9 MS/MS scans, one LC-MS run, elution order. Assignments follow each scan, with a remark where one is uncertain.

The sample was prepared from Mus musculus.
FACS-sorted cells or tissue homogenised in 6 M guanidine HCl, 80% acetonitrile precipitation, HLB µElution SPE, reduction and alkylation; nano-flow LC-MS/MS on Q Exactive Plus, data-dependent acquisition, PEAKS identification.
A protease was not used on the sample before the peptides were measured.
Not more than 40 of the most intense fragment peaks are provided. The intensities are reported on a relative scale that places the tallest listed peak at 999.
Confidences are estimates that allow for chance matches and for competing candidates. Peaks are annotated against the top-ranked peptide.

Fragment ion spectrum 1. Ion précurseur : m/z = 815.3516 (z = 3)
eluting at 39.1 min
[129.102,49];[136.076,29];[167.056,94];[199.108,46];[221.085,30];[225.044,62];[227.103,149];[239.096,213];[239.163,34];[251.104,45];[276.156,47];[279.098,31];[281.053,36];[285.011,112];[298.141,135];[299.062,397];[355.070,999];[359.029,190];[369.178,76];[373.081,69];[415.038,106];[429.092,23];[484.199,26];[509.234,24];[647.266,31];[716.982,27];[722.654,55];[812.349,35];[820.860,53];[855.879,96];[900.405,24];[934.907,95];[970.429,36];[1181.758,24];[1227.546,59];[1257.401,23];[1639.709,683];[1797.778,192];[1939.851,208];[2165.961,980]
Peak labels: y22 2165.961, y16 1639.709, y20 1939.851, y18 1797.778, int PE 227.103, int PEA 298.141, y17²⁺ 855.879, y19²⁺ 934.907, int PEAA 369.178, y11 1227.546, y22³⁺ 722.654, y2 276.156, int PE-CO 199.108, a2 251.104, y20²⁺ 970.429, b6 647.266, b2 279.098, imm. Y 136.076
Proposed peptide: YDPEAASAPGSGNPC[Carbamidomethyl]HEASAAQKE
P(correct): 90%
Mass error: -0.7 ppm

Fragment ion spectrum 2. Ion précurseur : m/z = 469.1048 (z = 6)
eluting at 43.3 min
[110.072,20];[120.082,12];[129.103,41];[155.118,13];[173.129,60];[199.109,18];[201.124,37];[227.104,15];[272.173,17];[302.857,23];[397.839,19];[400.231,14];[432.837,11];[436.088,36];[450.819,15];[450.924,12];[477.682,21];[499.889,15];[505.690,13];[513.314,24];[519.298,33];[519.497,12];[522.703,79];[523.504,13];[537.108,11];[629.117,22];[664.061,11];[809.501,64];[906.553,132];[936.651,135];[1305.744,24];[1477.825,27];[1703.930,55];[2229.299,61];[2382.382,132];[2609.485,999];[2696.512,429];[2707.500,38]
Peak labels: y22 2609.485, y23 2696.512, y8 906.553, y7 809.501, y19-NH3 2229.299, a2 173.129, b2 201.124, y4 513.314, y8³⁺ 302.857, imm. H 110.072, int PE-CO 199.109, y2 272.173, int PE 227.104, y3 400.231, y17³⁺ 664.061
Proposed peptide: LSPEHQKAQQRKESKKPPAKLQPR
P(correct): 90%
Mass error: +0.6 ppm

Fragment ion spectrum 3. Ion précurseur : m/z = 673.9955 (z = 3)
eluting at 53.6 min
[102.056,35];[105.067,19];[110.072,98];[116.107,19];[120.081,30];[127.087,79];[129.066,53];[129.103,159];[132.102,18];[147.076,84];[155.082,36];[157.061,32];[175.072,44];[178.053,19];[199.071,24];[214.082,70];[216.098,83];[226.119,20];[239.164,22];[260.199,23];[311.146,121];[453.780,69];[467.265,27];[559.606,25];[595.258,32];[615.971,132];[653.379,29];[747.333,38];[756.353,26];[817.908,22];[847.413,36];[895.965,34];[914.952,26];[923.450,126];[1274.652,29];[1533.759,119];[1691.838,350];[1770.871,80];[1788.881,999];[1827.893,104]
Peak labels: y15 1788.881, y14 1691.838, y16³⁺ 615.971, y16²⁺ 923.450, y12 1533.759, y16-H2O 1827.893, a2 147.076, int TN 216.098, y15-H2O 1770.871, int GP-CO 127.087, b3-H2O 214.082, b2 175.072, int GP 155.082, imm. E 102.056, b2-H2O 157.061, imm. F 120.081, y7²⁺ 467.265, y16-NH3²⁺ 914.952, y2 260.199, y13²⁺ 817.908, y1 132.102
Proposed peptide: SSGPGTNEDLEQRQFNKL
P(correct): 90%
Mass error: -0.5 ppm

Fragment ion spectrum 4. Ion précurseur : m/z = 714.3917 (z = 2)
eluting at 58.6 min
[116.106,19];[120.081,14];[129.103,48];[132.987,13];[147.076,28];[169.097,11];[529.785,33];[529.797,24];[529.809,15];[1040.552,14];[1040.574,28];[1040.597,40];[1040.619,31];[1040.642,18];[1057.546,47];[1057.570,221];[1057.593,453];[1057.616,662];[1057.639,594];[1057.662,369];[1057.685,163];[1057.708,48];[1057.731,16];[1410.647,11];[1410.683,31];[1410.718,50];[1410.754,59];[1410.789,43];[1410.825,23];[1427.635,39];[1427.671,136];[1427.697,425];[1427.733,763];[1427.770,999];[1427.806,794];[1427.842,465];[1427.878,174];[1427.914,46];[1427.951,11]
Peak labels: p 1427.770, y8 1057.616, y8-NH3 1040.597, y1 147.076, imm. F 120.081, b2 169.097
Proposed peptide: APSDPRLRQFLQ
P(correct): 90%
Mass error: +0.5 ppm

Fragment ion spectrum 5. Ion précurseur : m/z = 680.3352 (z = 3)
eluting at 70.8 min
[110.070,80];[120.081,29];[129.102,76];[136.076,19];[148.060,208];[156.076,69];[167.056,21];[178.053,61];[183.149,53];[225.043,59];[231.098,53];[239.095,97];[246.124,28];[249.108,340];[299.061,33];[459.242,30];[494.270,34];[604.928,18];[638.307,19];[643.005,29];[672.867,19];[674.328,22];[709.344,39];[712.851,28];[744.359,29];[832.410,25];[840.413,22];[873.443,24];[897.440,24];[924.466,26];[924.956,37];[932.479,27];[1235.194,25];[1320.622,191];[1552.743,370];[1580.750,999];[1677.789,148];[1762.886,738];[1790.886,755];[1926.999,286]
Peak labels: b12 1580.750, b14 1790.886, a14 1762.886, a12 1552.743, y2 249.108, y1 148.060, b10 1320.622, b13 1677.789, y2-H2O 231.098, b11²⁺ 709.344, y4 459.242, imm. F 120.081, b6 744.359, y14-NH3²⁺ 897.440, p-H2O³⁺ 674.328, imm. Y 136.076
Proposed peptide: EVRFPDRQYEPYPITE
P(correct): 90%
Mass error: +2.0 ppm

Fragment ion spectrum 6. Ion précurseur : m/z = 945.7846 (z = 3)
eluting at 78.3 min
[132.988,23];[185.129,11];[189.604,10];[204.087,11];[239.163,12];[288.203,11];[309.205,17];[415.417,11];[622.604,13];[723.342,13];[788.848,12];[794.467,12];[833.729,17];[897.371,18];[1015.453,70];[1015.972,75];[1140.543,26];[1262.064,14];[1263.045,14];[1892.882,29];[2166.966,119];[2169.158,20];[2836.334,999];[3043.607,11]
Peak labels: b18²⁺ 1140.543
Proposed peptide: ILLDYM[Oxidation]TFRGPFC[Carbamidomethyl]RENHIENFF
P(correct): 55%

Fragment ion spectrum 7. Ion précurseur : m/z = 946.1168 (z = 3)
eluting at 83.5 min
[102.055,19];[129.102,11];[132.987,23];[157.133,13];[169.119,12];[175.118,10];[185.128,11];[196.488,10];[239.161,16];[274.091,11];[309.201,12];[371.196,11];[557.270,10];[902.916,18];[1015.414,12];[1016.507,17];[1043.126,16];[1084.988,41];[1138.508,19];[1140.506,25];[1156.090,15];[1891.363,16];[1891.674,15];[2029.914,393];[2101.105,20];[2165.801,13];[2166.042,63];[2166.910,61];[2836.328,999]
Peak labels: p 2836.328, y17 2029.914, imm. E 102.055, a2 157.133, b4 371.196, b2 185.128, y1 175.118, b5 557.270
Proposed peptide: ALEGWLHPEDRGQAEETEEELEIR
P(correct): 60%

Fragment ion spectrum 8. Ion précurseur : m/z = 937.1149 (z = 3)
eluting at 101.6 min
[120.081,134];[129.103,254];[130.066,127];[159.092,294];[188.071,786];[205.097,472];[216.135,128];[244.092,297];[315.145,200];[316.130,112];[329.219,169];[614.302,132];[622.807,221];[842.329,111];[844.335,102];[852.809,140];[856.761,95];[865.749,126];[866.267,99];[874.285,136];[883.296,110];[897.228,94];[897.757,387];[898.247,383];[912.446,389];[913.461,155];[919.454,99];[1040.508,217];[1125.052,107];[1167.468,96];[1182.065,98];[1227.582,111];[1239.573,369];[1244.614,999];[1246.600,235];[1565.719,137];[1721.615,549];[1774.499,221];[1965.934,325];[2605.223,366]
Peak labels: y10 1244.614, y1 205.097, b23 2605.223, b17 1965.934, imm. W 159.092, y10²⁺ 622.807, y2-H2O 315.145, b3 329.219, b14 1565.719, imm. F 120.081, y10-NH3²⁺ 614.302, b2 216.135, y2-NH3 316.130, y10-NH3 1227.582, b20²⁺ 1125.052
Proposed peptide: SKLLFTDDSDSENLPFRPEGLDQW
P(correct): 90%
Mass error: -0.5 ppm

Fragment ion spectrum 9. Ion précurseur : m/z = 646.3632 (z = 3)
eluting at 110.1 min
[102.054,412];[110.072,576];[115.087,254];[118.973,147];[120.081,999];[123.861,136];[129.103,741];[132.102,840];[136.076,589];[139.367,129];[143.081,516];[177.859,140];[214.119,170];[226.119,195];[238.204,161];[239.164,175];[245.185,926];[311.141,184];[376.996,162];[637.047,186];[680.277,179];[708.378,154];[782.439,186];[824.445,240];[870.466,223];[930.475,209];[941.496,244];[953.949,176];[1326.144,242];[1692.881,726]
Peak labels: imm. F 120.081, y2 245.185, y1 132.102, b16 1692.881, imm. Y 136.076, b2 143.081, imm. E 102.054, a2 115.087, b10 941.496, b9 870.466, int YF 311.141, b3 214.119
Proposed peptide: AAATGKQELAKYFLAELL
P(correct): 90%
Mass error: +0.4 ppm